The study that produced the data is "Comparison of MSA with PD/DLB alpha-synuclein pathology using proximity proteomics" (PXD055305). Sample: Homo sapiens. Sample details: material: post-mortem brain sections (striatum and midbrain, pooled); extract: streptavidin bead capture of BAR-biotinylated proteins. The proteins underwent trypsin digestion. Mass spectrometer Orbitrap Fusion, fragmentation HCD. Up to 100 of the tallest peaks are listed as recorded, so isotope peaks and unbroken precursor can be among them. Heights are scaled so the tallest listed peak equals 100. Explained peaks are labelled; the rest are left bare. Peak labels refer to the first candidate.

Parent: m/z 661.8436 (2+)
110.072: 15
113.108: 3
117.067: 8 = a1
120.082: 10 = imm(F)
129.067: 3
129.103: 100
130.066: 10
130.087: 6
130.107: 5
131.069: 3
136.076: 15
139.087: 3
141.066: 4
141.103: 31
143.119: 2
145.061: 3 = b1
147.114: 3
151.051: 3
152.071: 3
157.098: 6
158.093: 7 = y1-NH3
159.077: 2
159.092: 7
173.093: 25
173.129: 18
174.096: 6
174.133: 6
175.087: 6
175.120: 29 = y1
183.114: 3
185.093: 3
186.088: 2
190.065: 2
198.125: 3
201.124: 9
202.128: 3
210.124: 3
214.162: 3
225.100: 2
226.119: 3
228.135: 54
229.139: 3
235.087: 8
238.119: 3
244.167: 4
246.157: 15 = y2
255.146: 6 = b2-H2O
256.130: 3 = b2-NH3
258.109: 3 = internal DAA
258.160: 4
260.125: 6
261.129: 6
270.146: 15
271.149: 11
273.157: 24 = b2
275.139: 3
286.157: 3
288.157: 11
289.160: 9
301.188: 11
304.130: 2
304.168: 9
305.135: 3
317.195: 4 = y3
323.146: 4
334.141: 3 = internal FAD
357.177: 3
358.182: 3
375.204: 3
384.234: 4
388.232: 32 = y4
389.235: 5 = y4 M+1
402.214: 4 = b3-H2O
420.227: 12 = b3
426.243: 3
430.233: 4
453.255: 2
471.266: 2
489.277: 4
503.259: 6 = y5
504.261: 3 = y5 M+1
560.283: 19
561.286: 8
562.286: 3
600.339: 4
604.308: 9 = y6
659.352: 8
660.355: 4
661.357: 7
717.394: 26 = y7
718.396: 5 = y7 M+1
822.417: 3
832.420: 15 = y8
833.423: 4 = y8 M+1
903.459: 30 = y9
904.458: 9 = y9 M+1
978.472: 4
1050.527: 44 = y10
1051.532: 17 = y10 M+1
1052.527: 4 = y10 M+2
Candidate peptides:
  (+57.02)-SKFADLTDAAAR: probable, 85%
Mods: carbamidomethylation on the N-terminus
Monoisotopic mass: 1321.6626 Da
Protein's organism: Homo sapiens
Observed mass: 1321.673 Da
Stretches of unproven order: none